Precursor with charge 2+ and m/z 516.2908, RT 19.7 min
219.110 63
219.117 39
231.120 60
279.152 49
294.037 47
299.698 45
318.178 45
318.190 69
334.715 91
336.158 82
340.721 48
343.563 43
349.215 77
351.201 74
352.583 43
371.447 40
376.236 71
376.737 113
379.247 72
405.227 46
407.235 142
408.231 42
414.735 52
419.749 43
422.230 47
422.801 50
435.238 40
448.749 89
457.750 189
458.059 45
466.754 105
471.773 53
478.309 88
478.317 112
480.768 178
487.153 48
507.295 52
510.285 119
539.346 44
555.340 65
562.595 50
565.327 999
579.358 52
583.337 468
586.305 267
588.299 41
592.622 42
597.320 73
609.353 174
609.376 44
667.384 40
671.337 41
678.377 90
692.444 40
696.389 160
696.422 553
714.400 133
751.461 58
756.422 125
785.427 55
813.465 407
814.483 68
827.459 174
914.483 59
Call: AFVKHIMSV (confident, 99%)
Modified residues: none
Chemical formula: C48H78N12O11S
Share of listed intensity explained: 62%
Bond coverage: 8 of 8
Species: Mus musculus
Measured neutral mass: 1030.567 Da
Stretches of unproven order: none
Fragment assignments: 565.327 = b5-H2O, 696.422 = b6, 583.337 = b5, 813.465 = y7, 586.305 = y5, 457.750 = b8^2, 480.768 = y8^2, 827.459 = b7, 696.389 = y6-H2O, 407.235 = y7^2, 714.400 = y6, 510.285 = int. KHIM, 448.749 = b8-H2O^2, 336.158 = y3, 379.247 = int. KHI, 555.340 = a5, 219.110 = b2, 914.483 = b8, 471.773 = y8-H2O^2, 405.227 = b7-H2O^2, 318.178 = b3

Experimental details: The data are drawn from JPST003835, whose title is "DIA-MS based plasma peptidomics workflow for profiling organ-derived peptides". The biological source of the sample is Mus musculus. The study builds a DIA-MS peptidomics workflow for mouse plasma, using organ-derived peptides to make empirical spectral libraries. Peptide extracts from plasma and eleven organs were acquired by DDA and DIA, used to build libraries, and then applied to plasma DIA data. Sample details: material: muscle; extract: endogenous peptide extract. Peptides analyzed as is, no protease digest. Data acquired on timsTOF HT.